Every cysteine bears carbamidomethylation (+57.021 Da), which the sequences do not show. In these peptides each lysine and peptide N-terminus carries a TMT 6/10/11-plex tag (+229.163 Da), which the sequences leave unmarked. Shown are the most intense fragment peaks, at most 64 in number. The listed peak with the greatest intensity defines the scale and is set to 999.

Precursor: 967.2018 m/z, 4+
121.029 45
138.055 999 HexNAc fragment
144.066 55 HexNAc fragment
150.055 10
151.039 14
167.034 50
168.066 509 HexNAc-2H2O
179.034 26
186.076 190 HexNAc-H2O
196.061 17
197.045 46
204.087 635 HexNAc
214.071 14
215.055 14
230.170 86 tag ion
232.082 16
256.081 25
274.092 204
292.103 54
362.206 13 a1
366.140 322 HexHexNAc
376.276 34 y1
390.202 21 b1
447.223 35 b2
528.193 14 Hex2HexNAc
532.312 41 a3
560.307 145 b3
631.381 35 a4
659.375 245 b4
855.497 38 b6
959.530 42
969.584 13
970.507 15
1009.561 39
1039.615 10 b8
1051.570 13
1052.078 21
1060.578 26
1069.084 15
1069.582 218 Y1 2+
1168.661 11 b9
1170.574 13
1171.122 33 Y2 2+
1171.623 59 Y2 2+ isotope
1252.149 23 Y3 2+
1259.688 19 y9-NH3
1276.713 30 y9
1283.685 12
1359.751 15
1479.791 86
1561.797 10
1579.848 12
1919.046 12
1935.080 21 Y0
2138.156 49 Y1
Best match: CGLVPVLAENYNK carrying about 1931 Da of N-glycan of unsettled composition, 0.90

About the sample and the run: Derived from Homo sapiens. Sample details: material: lung tissue; clinical group: never-smoker lung adenocarcinoma without EGFR or ALK alteration; extract: tryptic peptides, high-pH reversed-phase fraction, global proteome; fraction: 2. Peptides were generated by digestion with trypsin. Setup: Q Exactive, HCD.